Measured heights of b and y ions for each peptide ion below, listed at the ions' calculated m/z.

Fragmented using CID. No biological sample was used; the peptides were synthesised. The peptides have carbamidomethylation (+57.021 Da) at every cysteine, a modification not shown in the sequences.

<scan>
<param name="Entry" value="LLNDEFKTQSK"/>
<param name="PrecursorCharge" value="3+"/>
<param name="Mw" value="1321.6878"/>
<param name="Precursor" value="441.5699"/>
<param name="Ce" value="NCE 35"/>
<mass>147.113 227.175 232.129 234.145 296.177 341.218 362.203 369.711 430.729 434.232 456.245 463.251 481.253 491.746 545.282 548.767 585.288 588.798 591.346 605.309 732.356 738.414 860.451 867.457 982.484</mass>
<intensity>1 67 1 2 2 3 1 59 3 15 4 10 1 23 1 999 11 2 3 163 1 4 1 2 1</intensity>
<ion>"y1" "b2" "y4²⁺" "y2" "y5²⁺" "b3" "y3" "y6²⁺" "b7²⁺" "y7²⁺" "b4" "y4" "b8²⁺" "y8²⁺" "b9²⁺" "y9²⁺" "b5" "b10²⁺" "y5" "y10²⁺" "b6" "y6" "b7" "y7" "y8"</ion>
</scan>

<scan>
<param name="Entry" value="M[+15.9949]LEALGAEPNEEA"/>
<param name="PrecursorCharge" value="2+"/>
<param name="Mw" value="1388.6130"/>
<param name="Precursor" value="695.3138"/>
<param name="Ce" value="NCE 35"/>
<mass>219.098 261.127 348.140 390.169 461.206 462.183 559.236 574.291 631.312 688.278 702.349 759.316 816.337 831.392 928.444 929.421 1000.458 1042.487 1129.501 1171.530 1300.573</mass>
<intensity>13 25 15 67 126 24 822 513 54 111 224 32 611 999 7 151 87 35 2 127 3</intensity>
<ion>"y2" "b2" "y3" "b3" "b4" "y4" "y5" "b5" "b6" "y6" "b7" "y7" "y8" "b8" "b9" "y9" "y10" "b10" "y11" "b11" "b12"</ion>
</scan>

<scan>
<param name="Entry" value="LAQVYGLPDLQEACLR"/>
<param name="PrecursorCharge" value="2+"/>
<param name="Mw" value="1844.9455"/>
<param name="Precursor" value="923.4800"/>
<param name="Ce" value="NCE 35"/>
<mass>288.203 313.187 412.255 448.234 519.271 551.271 575.319 607.814 632.340 636.324 648.313 717.856 745.424 767.390 776.372 831.419 842.477 889.456 957.504 1004.483 1070.588 1101.536 1198.647 1214.620 1271.641 1327.689 1398.726 1434.705 1533.773 1558.757 1671.841</mass>
<intensity>7 15 26 29 33 8 50 12 61 5 42 112 361 30 68 55 28 43 10 15 29 999 37 87 300 20 19 101 26 3 20</intensity>
<ion>"y2" "b3" "b4" "y3" "y4" "y9²⁺" "b5" "y10²⁺" "b6" "y11²⁺" "y5" "y12²⁺" "b7" "y13²⁺" "y6" "y14²⁺" "b8" "y7" "b9" "y8" "b10" "y9" "b11" "y10" "y11" "b12" "b13" "y12" "y13" "b14" "b15"</ion>
</scan>

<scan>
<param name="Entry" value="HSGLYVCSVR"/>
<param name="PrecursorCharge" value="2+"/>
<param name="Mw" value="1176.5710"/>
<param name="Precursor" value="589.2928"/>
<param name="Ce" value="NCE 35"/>
<mass>175.119 225.098 274.187 282.120 310.663 329.171 361.219 392.195 395.204 409.187 448.737 477.247 502.237 520.763 521.250 558.267 620.318 657.336 783.382 817.366 896.466 904.398 953.487 1003.467 1040.519</mass>
<intensity>18 295 10 41 1 6 41 5 153 3 3 20 13 17 126 140 203 65 459 28 126 11 999 51 606</intensity>
<ion>"y1" "b2" "y2" "b3" "y5²⁺" "b6²⁺" "y3" "y6²⁺" "b4" "b7²⁺" "y7²⁺" "y8²⁺" "b9²⁺" "y9²⁺" "y4" "b5" "y5" "b6" "y6" "b7" "y7" "b8" "y8" "b9" "y9"</ion>
</scan>

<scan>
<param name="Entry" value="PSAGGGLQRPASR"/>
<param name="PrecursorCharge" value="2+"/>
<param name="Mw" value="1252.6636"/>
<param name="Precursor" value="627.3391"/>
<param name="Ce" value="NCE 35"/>
<mass>175.119 185.092 256.129 262.151 313.151 333.188 370.172 414.246 427.194 430.241 442.757 471.267 496.767 499.778 535.297 540.278 540.283 578.813 586.342 668.336 714.401 824.437 827.485 884.506 921.490 941.528 992.527 998.549 1069.586 1079.559 1156.618</mass>
<intensity>6 25 50 54 28 20 57 34 27 999 93 59 38 77 298 130 130 259 80 80 27 641 15 12 14 15 60 34 5 240 9</intensity>
<ion>"y1" "b2" "b3" "y2" "b4" "y3" "b5" "y7²⁺" "b6" "y4" "y8²⁺" "y9²⁺" "b11²⁺" "y10²⁺" "y11²⁺" "b7" "b12²⁺" "y12²⁺" "y5" "b8" "y6" "b9" "y7" "y8" "b10" "y9" "b11" "y10" "y11" "b12" "y12"</ion>
</scan>

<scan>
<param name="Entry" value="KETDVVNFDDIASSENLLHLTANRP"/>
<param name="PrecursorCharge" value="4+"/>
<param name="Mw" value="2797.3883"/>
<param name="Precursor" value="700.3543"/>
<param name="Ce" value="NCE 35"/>
<mass>229.130 258.145 270.152 272.172 279.653 287.148 307.847 336.682 359.193 383.556 386.215 393.703 404.725 455.581 457.252 461.267 467.237 474.219 484.592 508.271 517.809 524.751 545.965 558.299 573.288 574.830 582.264 638.806 639.352 671.383 672.356 674.325 682.868 709.687 710.011 717.841 726.384 742.710 747.706 761.357 761.902 775.733 781.389 786.399 808.442 814.075 818.444 825.878 843.082 847.758 875.958 882.900 890.772 921.526 933.468 933.471 939.442 995.984 1007.005 1034.611 1048.495 1064.027 1064.513 1113.561 1121.055 1148.653 1163.521 1171.579 1220.609 1264.119 1276.606 1277.696 1335.654 1342.170 1347.643 1364.728</mass>
<intensity>5 4 4 11 5 1 5 14 27 7 29 18 100 9 74 42 38 19 15 22 30 30 37 41 105 85 86 158 249 72 317 268 384 36 40 76 736 38 24 25 999 52 182 71 28 54 114 46 9 19 146 22 20 12 182 182 53 117 30 11 27 85 85 8 8 20 85 7 6 3 12 7 2 1 1 1</intensity>
<ion>"y4²⁺" "b2" "y7³⁺" "y2" "y5²⁺" "b5²⁺" "y8³⁺" "b6²⁺" "b3" "y10³⁺" "y3" "b7²⁺" "y7²⁺" "y12³⁺" "y4" "y8²⁺" "b8²⁺" "b4" "y13³⁺" "y14³⁺" "y9²⁺" "b9²⁺" "y15³⁺" "y5" "b5" "y10²⁺" "b10²⁺" "b11²⁺" "y11²⁺" "y6" "b6" "b12²⁺" "y12²⁺" "y19³⁺" "b19³⁺" "b13²⁺" "y13²⁺" "y20³⁺" "b20³⁺" "b14²⁺" "y14²⁺" "y21³⁺" "b21³⁺" "b7" "y7" "y22³⁺" "y15²⁺" "b15²⁺" "b23³⁺" "y23³⁺" "y16²⁺" "b16²⁺" "y24³⁺" "y8" "b8" "y17²⁺" "b17²⁺" "b18²⁺" "y18²⁺" "y9" "b9" "y19²⁺" "b19²⁺" "y20²⁺" "b20²⁺" "y10" "b10" "b21²⁺" "y22²⁺" "b23²⁺" "b11" "y11" "y24²⁺" "b24²⁺" "b12" "y12"</ion>
</scan>